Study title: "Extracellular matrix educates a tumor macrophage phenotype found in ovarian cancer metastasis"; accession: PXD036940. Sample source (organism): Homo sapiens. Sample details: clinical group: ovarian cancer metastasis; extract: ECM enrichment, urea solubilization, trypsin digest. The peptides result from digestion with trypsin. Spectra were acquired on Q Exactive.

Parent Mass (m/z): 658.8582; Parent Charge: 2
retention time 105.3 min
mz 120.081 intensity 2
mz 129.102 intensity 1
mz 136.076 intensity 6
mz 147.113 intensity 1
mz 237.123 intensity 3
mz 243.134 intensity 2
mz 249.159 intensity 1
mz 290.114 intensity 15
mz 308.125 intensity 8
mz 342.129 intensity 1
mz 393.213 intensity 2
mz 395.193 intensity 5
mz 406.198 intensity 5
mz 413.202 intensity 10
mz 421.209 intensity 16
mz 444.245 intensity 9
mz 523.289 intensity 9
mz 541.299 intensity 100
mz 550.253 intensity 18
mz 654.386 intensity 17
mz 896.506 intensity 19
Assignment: [Carbamyl]-TYIELLPPAEK
Confidence: fairly confident, 90%
PTMs: carbamylation on the N-terminus; Formula: C61H97N13O19; Monoisotopic mass: 1315.7024 Da; Precursor mass error: -0.4 ppm; Matched intensity: 93%; Backbone bonds with an ion: 7 of 10; Neutral mass: 1315.702 Da; Stretches of unproven order: T1-Y2, P8-E10
Fragment ions: y1-H2O (129.102), immonium Y (136.076), y1 (147.113), IE internal (243.134), b2-H2O (290.114), b2 (308.125), a3 (393.213), PPAE internal (395.193), YIE internal (406.198), b3 (421.209), y4 (444.245), y5-H2O (523.289), y5 (541.299), b4 (550.253), y6 (654.386), y8 (896.506)